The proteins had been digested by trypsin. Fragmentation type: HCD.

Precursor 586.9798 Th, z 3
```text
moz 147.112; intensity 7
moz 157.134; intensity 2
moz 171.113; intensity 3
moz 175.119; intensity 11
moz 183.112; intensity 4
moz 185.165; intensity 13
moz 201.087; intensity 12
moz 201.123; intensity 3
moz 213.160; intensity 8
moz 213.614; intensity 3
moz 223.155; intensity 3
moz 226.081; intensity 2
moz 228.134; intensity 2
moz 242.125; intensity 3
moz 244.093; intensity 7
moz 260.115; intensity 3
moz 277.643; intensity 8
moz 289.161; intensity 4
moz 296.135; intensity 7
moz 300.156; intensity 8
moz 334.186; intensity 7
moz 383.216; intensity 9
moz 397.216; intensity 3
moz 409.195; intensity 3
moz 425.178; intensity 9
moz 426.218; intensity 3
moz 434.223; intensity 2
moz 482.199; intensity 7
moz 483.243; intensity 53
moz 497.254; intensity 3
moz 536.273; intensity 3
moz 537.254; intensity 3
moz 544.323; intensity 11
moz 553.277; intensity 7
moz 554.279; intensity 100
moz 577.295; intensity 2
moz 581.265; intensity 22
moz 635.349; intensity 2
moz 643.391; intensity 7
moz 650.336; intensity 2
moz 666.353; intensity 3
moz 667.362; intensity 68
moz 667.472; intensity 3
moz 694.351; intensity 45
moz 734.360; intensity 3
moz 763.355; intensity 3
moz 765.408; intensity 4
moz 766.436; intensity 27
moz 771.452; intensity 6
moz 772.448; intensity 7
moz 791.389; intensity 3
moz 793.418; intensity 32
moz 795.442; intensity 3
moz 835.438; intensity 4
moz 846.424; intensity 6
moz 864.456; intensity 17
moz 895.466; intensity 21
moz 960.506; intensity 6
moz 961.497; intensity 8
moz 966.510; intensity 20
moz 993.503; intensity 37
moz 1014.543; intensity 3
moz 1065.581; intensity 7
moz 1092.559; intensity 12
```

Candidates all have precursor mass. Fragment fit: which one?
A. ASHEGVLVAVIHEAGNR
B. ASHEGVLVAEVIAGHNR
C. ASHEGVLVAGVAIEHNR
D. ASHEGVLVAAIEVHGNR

B = ASHEGVLVAEVIAGHNR. Matched b and y ions stand at 13 for A, 25 for B, 16 for C and 15 for D.

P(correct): 99%
What each peak is: 171.113 internal VA, 175.119 y1, 185.165 internal VL-CO, 201.087 internal AE, 213.160 internal VL, 213.614 y3^2, 242.125 y4^2, 277.643 y5^2, 289.161 y2, 296.135 b3, 300.156 internal VAE, 334.186 y6^2, 397.216 b8^2, 409.195 y3-NH3, 425.178 b4, 426.218 y3, 482.199 b5, 483.243 y4, 497.254 b10^2, 537.254 y5-NH3, 554.279 y5, 581.265 b6, 650.336 y6-NH3, 666.353 a7, 667.362 y6, 694.351 b7, 766.436 y7, 793.418 b8, 835.438 y16-H2O^2, 864.456 b9, 895.466 y8, 966.510 y9, 993.503 b10, 1065.581 y10, 1092.559 b11